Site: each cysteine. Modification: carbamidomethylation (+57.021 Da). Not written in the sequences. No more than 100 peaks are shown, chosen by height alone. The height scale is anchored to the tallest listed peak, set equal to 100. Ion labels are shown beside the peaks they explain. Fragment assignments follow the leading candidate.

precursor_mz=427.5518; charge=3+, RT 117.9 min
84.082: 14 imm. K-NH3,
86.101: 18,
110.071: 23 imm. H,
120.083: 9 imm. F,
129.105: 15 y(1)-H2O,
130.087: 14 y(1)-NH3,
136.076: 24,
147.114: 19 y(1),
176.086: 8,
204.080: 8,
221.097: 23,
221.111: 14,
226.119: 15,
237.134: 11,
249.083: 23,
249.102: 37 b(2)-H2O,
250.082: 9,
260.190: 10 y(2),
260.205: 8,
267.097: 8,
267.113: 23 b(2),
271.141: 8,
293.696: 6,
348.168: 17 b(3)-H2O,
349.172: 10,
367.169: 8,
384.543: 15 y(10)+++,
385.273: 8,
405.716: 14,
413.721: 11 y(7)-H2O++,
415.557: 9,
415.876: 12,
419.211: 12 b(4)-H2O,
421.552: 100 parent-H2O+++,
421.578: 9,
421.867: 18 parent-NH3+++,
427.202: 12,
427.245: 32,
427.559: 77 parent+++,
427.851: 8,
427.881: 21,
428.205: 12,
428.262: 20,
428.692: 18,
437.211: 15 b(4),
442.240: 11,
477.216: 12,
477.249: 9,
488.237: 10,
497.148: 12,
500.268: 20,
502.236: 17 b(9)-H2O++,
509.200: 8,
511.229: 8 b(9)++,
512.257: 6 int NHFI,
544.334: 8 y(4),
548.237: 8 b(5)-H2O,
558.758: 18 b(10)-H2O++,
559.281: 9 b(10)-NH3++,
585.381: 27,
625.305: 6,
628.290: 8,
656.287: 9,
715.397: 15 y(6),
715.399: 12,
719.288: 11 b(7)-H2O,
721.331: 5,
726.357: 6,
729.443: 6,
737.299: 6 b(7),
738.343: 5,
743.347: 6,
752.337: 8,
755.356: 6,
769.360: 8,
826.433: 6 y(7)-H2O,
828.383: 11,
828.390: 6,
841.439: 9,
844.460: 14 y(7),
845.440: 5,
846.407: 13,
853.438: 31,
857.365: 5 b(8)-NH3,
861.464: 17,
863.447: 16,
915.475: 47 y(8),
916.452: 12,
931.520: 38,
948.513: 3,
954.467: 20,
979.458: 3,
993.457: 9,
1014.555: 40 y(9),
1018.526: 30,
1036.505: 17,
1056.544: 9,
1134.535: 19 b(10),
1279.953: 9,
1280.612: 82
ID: EHVAEGNHFIK (very high, 99%)
Modifications: none; Elemental formula: C57H85N17O17; Calculated mass: 1279.6309 Da; Mass error: +2.1 ppm; Cleavages seen: 8 of 10; Protein match: Thioredoxin domain-containing protein 5 (txndc5.S, A0A1L8FS49); Species: Xenopus laevis; Precursor neutral mass: 1279.634 Da; Order taken from the database: G6-N7, H8-F9

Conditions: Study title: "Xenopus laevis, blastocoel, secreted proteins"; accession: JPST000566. Organism of origin: Xenopus laevis. Digestion enzyme: trypsin.